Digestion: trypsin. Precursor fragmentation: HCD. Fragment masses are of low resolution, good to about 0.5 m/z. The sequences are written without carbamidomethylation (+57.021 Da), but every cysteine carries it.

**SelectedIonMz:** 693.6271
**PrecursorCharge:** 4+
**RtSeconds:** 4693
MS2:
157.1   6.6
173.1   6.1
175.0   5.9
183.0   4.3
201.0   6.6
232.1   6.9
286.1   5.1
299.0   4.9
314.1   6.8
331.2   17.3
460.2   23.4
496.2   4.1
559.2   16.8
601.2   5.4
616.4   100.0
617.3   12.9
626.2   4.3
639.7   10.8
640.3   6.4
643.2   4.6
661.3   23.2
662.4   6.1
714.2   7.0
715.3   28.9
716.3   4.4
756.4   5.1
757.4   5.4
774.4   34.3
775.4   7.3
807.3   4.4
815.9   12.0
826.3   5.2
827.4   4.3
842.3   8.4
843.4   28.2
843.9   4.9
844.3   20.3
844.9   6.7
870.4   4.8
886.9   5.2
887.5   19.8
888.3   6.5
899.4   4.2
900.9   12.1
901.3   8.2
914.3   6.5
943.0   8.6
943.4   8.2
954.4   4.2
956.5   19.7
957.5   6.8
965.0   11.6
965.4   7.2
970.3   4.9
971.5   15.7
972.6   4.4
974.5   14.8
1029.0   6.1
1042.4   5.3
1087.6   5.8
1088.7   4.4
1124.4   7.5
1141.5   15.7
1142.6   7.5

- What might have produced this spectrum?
  KGIQSFLLSIYNEHGIQQVGVEVGR
Probability correct: 99%

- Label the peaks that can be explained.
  {"175.0": "y1+", "232.1": "y2+", "331.2": "y3+", "460.2": "y4+", "559.2": "y5+", "616.4": "y6+", "715.3": "y7+", "971.5": "y9+", "1141.5": "y11+", "639.7": "y12++", "899.4": "y16++", "943.0": "y17++", "661.3": "b6+", "774.4": "b7+", "887.5": "b8+", "974.5": "b9+", "1087.6": "b10+", "815.9": "b14++", "900.9": "b16++", "965.0": "b17++", "1029.0": "b18++", "157.1": "y1-H2O+", "314.1": "y3-NH3+", "496.2": "b5-H2O+", "756.4": "b7-H2O+", "757.4": "b7-NH3+", "870.4": "b8-NH3+", "843.4": "y8+ or y15++", "617.3": "y6+ isotope", "662.4": "b6+ isotope", "716.3": "y7+ isotope", "775.4": "b7+ isotope", "888.3": "b8+ isotope", "972.6": "y9+ isotope", "1088.7": "b10+ isotope", "1142.6": "y11+ isotope"}

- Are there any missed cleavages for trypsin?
  Missed sites: 1, after K1.

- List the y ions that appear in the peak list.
  y1, y2, y3, y4, y5, y6, y7, y9, y11, y12, y16 and y17.

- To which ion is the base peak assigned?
  Identity of m/z 616.4: y6+ - the last 6 residues (GVEVGR), charge 1+.